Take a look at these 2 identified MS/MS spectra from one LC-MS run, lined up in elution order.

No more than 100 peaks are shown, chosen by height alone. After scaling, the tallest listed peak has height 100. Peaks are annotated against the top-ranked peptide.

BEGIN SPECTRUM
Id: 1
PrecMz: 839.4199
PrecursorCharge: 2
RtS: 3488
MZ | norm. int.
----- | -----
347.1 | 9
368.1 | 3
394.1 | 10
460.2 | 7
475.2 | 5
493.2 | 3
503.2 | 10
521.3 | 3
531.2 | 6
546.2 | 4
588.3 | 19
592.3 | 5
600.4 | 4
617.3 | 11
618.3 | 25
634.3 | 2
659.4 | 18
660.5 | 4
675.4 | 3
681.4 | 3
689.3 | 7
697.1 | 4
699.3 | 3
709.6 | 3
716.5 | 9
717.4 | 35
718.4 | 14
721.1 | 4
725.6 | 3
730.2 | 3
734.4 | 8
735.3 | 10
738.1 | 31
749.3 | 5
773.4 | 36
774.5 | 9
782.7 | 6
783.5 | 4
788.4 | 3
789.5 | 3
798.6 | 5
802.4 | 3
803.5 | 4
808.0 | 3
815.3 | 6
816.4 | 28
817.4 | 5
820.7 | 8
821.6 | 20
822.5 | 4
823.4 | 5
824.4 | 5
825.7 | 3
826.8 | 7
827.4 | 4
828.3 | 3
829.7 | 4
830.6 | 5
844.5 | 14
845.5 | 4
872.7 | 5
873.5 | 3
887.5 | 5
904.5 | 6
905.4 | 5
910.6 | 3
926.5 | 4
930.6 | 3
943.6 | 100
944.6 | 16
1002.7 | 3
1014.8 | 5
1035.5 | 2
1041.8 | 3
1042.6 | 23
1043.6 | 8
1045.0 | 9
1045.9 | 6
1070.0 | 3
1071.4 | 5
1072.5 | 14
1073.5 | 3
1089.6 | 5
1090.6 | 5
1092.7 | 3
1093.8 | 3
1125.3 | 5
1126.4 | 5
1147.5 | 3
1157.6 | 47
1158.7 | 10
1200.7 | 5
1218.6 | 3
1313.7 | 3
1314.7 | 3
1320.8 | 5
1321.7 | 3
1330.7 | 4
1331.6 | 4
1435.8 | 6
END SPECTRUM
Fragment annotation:
347.1  y3 +AEK
588.3  y6 +GAL
659.4  y7 +A
773.4  y8 +N
844.5  y9 +A
943.6  y10 +V
1042.6  y11 +V
1157.6  y12 +D
1320.8  y13 +Y
1435.8  y14 +N[+0.9840]
521.3  b4
735.3  b6 +DV
1090.6  b10
1147.5  b11 +G
1218.6  b12 +A
827.4  y9-NH3
926.5  y10-NH3
503.2  b4-H2O
618.3  b5-H2O
717.4  b6-H2O
816.4  b7-H2O
887.5  b8-H2O
1072.5  b10-H2O
1313.7  b13-H2O
493.2  a4
660.5  y7 13C
718.4  b6-H2O 13C
774.5  y8 13C
828.3  y9-NH3 13C
845.5  y9 13C
944.6  y10 13C
1043.6  y11 13C
1158.7  y12 13C
1321.7  y13 13C
Best candidate: ELN[+0.9840]YDVVANAGALAEK (98%)

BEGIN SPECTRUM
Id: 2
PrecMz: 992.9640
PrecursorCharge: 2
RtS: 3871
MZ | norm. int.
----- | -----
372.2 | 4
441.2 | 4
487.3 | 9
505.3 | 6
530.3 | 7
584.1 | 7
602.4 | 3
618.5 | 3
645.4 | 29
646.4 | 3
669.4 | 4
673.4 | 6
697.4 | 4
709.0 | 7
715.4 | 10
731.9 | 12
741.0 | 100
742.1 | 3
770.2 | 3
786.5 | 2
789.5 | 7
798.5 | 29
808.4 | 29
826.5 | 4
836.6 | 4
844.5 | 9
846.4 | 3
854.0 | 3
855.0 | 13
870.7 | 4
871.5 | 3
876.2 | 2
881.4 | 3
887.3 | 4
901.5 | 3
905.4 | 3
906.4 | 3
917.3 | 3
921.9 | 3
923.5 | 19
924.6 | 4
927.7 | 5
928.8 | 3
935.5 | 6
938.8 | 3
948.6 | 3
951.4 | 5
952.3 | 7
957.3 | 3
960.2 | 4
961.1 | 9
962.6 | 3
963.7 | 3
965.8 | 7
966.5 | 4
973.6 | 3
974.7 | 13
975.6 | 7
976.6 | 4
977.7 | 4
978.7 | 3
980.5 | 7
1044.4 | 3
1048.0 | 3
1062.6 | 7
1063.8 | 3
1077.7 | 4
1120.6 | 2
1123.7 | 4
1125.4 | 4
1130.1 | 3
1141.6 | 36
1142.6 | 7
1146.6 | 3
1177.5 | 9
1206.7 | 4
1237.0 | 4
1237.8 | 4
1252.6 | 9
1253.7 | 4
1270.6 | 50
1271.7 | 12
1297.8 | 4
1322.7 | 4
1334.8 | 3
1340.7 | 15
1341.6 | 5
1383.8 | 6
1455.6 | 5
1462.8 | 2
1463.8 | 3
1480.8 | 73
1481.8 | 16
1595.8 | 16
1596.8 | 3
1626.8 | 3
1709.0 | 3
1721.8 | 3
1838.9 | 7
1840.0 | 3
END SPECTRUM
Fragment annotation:
530.3  y5
645.4  y6 +N[+0.9840]
808.4  y7 +Y
923.5  y8 +D
1141.6  y10 +M[+15.9949]A
1270.6  y11 +E
1383.8  y12 +I
1480.8  y13 +P
741.0  y13++
1595.8  y14 +D
798.5  y14++
855.0  y15++ +L
505.3  b4
602.4  b5 +P
715.4  b6 +I
844.5  b7 +E
1062.6  b9 +M[+15.9949]A
1177.5  b10 +D
1340.7  b11 +Y
1455.6  b12 +N[+0.9840]
1626.8  b14 +GN
905.4  y8-H2O
906.4  y8-NH3
1252.6  y11-H2O
1462.8  y13-H2O
731.9  y13-H2O++
372.2  b3-H2O
487.3  b4-H2O
697.4  b6-H2O
826.5  b7-H2O
1044.4  b9-H2O
1721.8  b15-H2O
646.4  y6 13C
924.6  y8 13C
1063.8  b9 13C
1142.6  y10 13C
1271.7  y11 13C
1341.6  b11 13C
1481.8  y13 13C
1596.8  y14 13C
Best candidate: EFLDPIEM[+15.9949]ADYN[+0.9840]GNLVK (99%)

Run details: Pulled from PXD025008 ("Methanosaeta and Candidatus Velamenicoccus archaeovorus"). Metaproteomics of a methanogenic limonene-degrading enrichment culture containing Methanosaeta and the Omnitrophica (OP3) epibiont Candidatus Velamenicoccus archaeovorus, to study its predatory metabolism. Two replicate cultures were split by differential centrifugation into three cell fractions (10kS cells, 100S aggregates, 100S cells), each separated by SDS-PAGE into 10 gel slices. The protein sample was treated with trypsin for digestion. How were the spectra acquired? On LTQ Orbitrap Velos, using CID. Fragment m/z values are accurate only to about 0.5.